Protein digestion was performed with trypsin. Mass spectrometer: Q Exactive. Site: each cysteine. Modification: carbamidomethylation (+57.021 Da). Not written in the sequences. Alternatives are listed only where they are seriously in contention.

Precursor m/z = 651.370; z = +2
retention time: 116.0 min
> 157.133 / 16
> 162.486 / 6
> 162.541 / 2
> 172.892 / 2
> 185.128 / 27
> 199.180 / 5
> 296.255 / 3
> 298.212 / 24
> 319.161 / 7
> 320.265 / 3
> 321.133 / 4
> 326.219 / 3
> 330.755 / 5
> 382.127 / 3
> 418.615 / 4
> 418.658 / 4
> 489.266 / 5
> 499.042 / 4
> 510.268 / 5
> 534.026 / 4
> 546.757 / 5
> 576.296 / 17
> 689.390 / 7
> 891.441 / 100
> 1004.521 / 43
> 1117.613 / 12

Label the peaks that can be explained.
157.133 a2; 185.128 b2; 298.212 b3; 319.161 y3; 489.266 y5; 576.296 y6; 891.441 y9; 1004.521 y10; 1117.613 y11

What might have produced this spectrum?
1. ALLISDLSGLDGK	99%